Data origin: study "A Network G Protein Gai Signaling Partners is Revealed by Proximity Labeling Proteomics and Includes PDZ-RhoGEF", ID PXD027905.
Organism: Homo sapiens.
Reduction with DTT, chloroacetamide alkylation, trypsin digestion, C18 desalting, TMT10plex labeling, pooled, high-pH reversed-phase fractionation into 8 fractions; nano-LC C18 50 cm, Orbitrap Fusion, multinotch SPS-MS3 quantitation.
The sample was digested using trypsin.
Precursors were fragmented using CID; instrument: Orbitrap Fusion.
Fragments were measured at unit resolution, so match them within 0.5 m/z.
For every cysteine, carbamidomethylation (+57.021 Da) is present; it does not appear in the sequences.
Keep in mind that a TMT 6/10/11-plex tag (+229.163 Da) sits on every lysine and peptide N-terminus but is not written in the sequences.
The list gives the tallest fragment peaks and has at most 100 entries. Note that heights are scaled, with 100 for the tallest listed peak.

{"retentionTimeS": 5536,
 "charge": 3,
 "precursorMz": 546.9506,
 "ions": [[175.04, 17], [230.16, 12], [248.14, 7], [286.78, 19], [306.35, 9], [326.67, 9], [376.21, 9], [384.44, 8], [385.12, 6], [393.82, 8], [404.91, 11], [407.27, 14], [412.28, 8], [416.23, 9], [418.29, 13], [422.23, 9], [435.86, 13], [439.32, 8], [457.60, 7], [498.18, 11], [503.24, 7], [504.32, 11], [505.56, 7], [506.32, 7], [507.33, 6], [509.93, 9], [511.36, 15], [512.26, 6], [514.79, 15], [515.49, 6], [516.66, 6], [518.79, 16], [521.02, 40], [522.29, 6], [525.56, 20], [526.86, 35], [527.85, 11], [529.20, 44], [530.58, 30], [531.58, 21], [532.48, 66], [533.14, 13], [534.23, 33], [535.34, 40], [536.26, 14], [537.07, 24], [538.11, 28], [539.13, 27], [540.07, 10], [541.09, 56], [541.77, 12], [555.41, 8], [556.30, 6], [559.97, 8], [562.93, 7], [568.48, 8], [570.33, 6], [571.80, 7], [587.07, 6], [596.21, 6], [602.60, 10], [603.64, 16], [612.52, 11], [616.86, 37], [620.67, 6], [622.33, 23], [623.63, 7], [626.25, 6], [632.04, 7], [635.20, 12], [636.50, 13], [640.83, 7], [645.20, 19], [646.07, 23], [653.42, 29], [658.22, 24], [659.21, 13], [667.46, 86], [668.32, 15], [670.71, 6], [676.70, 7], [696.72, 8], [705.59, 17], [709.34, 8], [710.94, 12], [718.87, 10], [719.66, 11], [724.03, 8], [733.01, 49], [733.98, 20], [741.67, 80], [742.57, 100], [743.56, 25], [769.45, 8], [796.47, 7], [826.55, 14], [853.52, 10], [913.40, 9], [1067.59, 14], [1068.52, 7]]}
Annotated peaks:
- 175.04: y1
- 286.78: b2++
- 306.35: y2
- 385.12: y6++
- 407.27: y3
- 416.23: b1
- 435.86: b6++
- 503.24: y4-H2O
- 521.02: y4
- 534.23: y10++
- 541.09: prec-H2O+++
- 555.41: b2-NH3
- 559.97: b8++
- 612.52: y11++
- 616.86: b9++
- 622.33: y5
- 667.46: b10++
- 709.34: b4-NH3
- 724.03: b11-H2O++
- 733.01: b11++
- 769.45: y6
- 796.47: b5-NH3
- 826.55: y7
- 913.40: y8
- 1067.59: y10
- 1068.52: y10 isotope
Ranked matches:
#1 WRPGSGFTNTMR (0.99)
Chemical formula: C69[13C]4H112N21[15N]O19S
Theoretical neutral mass: 1637.8299 Da
Mass error: +0.0 ppm
Intensity explained: 30%
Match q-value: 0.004
Protein match: Pyruvate kinase PKM (PKM, P14618)
Protein positions: 515-526
Cleavage: one end was not made by the enzyme